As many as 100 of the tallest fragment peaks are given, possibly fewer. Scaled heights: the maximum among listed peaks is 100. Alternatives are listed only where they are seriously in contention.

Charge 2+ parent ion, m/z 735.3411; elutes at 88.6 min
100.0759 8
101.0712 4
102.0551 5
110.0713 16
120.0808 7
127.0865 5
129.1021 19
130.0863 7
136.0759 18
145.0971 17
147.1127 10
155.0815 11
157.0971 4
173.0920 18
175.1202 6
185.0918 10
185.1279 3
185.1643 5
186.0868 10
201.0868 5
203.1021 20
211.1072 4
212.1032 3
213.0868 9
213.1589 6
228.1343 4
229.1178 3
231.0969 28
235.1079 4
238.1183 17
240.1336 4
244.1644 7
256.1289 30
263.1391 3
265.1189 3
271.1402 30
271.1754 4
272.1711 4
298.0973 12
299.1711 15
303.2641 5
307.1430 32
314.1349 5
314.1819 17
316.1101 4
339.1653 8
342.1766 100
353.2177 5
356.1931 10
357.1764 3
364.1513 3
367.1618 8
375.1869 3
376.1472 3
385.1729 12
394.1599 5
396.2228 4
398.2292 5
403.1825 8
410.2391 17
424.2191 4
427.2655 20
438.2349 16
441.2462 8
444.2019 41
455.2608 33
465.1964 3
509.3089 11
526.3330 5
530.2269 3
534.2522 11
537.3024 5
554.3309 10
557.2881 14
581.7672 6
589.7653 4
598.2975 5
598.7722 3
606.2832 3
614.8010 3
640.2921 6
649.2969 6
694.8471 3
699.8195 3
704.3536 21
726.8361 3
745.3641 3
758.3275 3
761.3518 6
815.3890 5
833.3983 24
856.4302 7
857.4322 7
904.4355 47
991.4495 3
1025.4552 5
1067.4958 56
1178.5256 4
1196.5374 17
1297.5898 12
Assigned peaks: 102.0551 -> Imm-E; 110.0713 -> Imm-H; 120.0808 -> Imm-F; 129.1021 -> y_1-H2O; 130.0863 -> y_1-NH3; 136.0759 -> Imm-Y; 145.0971 -> a_2; 147.1127 -> y_1; 155.0815 -> b_2-H2O; 173.0920 -> b_2; 185.0918 -> internal TT-H2O; 201.0868 -> internal AE; 203.1021 -> internal TT; 213.0868 -> internal TE-H2O; 231.0969 -> internal TE; 235.1079 -> internal YA; 256.1289 -> b_3-H2O; 298.0973 -> internal HC[Carbamidomethyl]; 307.1430 -> y_2; 364.1513 -> internal EYA; 375.1869 -> a_4; 376.1472 -> internal TEY-H2O; 385.1729 -> b_4-H2O; 394.1599 -> internal TEY; 403.1825 -> b_4; 444.2019 -> y_3; 465.1964 -> internal TEYA; 534.2522 -> y_8++; 557.2881 -> y_4; 589.7653 -> y_9-H2O++; 598.7722 -> y_9++; 640.2921 -> y_10-H2O++; 649.2969 -> y_10++; 699.8195 -> y_11++; 704.3536 -> y_5; 815.3890 -> y_6-H2O; 833.3983 -> y_6; 904.4355 -> y_7; 1067.4958 -> y_8; 1178.5256 -> y_9-H2O; 1196.5374 -> y_9; 1297.5898 -> y_10
Candidate peptides:
#1 ATTEYAEFLHC[Carbamidomethyl]K: 99%
Modifications: carbamidomethylation on C11
Precursor error: +1.3 ppm
Bonds covered: 11 of 11
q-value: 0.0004
Organism: Homo sapiens
Cleavage: one end was not made by the enzyme

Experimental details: Species of origin: Homo sapiens. Non-targeted proteomics of post-mortem brain tissue from Parkinson's disease patients with a GBA1 mutation, idiopathic Parkinson's disease patients and matched controls. The study asks how protein levels and pathways differ between these groups across five brain regions. Recorded for this sample: material: brain tissue; clinical group: idiopathic Parkinson's disease. enzyme=trypsin. Data were collected with HCD fragmentation on Q Exactive HF.